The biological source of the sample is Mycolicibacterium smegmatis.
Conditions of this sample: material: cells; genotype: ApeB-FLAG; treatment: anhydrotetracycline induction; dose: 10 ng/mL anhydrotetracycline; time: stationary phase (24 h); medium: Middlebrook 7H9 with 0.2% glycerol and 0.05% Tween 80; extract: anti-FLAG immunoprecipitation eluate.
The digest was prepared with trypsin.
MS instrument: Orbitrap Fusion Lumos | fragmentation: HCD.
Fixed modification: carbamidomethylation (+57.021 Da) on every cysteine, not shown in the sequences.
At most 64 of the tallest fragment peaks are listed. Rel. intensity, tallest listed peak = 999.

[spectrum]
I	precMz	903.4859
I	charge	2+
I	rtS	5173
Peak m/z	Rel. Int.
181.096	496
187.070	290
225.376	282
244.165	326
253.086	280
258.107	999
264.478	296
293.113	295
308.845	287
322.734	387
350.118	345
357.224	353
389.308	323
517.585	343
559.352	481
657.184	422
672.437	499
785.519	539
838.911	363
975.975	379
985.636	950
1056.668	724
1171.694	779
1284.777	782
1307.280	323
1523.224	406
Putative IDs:
1) YGDDALDASLLLAVLTR, probability 0.90
Elemental formula: C80H132N20O27
Precursor mass error: +0.1 ppm
Intensity explained: 40%
Measured neutral mass: 1804.957 Da
Order not shown by the fragments: Y1-A5, S9-L10, A13-R17
Fragment matches:
985.636  y9
1284.777  y12
1171.694  y11
1056.668  y10
785.519  y7
672.437  y6
559.352  y5